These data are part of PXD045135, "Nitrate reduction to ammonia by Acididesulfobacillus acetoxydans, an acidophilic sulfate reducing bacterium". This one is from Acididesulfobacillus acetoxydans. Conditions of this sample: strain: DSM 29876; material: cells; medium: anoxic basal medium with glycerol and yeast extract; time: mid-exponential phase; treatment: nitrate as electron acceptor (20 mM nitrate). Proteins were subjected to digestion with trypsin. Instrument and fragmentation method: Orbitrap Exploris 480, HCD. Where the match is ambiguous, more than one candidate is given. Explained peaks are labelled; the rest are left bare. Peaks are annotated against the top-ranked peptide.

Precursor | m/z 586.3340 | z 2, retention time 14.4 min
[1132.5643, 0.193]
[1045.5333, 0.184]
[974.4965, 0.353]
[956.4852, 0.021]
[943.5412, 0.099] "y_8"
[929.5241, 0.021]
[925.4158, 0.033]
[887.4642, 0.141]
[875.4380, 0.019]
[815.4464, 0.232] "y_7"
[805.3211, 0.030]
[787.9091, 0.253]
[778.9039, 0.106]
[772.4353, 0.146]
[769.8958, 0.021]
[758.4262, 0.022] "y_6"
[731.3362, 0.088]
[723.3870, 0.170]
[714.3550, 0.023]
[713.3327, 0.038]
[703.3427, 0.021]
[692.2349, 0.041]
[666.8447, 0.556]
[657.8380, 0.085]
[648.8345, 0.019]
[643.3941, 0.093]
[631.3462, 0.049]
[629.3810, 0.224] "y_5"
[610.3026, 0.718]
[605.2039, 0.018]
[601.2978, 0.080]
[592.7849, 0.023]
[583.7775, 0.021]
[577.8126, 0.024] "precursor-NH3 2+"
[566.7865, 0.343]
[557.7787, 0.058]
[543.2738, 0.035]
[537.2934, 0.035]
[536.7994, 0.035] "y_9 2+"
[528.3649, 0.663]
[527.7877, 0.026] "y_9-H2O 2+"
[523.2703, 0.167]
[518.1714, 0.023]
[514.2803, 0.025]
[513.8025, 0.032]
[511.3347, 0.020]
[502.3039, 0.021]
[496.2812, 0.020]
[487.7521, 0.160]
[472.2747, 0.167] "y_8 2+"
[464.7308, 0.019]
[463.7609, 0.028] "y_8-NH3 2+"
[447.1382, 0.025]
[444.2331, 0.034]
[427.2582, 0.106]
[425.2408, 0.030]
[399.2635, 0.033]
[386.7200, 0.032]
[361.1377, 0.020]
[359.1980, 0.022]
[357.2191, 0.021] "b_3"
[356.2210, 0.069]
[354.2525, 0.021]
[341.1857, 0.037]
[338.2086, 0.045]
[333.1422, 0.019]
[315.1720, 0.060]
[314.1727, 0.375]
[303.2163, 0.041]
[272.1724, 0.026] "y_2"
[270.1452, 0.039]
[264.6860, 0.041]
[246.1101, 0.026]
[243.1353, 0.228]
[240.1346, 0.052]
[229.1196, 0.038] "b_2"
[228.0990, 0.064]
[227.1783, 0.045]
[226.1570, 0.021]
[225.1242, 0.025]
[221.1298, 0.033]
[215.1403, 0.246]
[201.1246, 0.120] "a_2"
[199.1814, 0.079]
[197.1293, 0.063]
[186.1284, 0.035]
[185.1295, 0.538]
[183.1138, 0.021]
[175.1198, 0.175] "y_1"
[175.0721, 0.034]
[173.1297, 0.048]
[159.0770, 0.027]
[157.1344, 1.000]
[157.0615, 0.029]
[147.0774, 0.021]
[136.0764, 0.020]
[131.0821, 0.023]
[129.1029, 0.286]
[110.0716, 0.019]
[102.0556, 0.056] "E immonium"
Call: VEKGEPLFPR
Conf.: strong, 90%
Mods: none | Calculated mass: 1170.6397 Da | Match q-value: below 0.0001 | Organism: Acididesulfobacillus acetoxydans | Order taken from the database: P6-F8
Probable second peptide in the scan: AIEILSSASDEDPKKR (3+, m/z 586.98): 185.1295 = b_2, 303.2163 = y_2, 314.1727 = b_3, 427.2582 = b_4, 528.3649 = y_4, 643.3941 = y_5, 772.4353 = y_6, 887.4642 = y_7, 974.4965 = y_8, 1045.5333 = y_9, 1132.5643 = y_10